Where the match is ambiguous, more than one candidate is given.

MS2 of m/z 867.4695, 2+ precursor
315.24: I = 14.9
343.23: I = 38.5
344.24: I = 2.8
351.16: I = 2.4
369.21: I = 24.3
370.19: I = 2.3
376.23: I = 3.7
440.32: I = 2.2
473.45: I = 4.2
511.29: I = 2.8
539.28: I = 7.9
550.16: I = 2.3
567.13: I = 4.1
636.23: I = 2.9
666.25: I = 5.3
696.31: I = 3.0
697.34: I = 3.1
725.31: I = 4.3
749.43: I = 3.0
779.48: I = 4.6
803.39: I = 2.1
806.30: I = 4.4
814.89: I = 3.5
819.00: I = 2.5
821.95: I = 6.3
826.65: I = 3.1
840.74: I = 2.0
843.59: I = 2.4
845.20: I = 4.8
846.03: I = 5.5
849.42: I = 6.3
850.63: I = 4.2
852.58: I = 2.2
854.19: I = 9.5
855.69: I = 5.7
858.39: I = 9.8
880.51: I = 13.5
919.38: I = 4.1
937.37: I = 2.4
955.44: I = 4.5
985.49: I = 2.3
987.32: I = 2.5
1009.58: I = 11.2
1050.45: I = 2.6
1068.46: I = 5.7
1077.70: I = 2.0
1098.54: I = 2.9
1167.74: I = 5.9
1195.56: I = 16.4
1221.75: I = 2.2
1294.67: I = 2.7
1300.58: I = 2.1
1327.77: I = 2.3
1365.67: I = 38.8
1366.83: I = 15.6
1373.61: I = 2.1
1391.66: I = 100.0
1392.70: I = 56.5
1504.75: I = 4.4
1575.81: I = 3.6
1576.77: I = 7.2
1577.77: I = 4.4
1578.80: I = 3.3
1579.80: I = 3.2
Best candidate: (tmt)-LPVWETIVC(cam)TMR
Est. probability: 99%
Runners-up: nothing close
Elemental formula: C75[13C]4H129N18[15N]O20S2
Explained intensity: 63%
Protein's organism: Homo sapiens
Annotation: y4 at 567.13 | y5 at 666.25 | y6 at 779.48 | y7 at 880.51 | y8 at 1009.58 | y9 at 1195.56 | y10 at 1294.67 | y11 at 1391.66 | y11++ at 696.31 | b1 at 343.23 | b2 at 440.32 | b3 at 539.28 | b4 at 725.31 | b5 at 854.19 | b6 at 955.44 | b7 at 1068.46 | b8 at 1167.74 | b9 at 1327.77 | y4-NH3 at 550.16 | y11-H2O at 1373.61 | b6-H2O at 937.37 | b7-H2O at 1050.45 | a1 at 315.24 | a3 at 511.29 | a4 at 697.34 | parent-H2O++ at 858.39 | y11 M+1 at 1392.70

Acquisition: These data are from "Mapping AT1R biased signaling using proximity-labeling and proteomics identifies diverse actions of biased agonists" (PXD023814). The specimen is from Homo sapiens. Doxycycline-induced AT1R-APEX cells, biotin-phenol/H2O2 labeling, TCA precipitation, streptavidin enrichment, LysC/trypsin on-bead digestion, SL-TMT labeling and pooling, Sep-Pak C18; Orbitrap Fusion / Fusion Lumos LC-MS/MS. Conditions of this sample: material: cells (streptavidin-enriched proximity-labeled proteins); genotype: doxycycline-inducible AT1R-APEX overexpression; extract: biotin-streptavidin enrichment; method: TMT multiplexed labeling, Orbitrap. Peptides were produced with trypsin as the protease. Tandem mass spectra were obtained by CID. Fragment masses are of low resolution, good to about 0.5 m/z.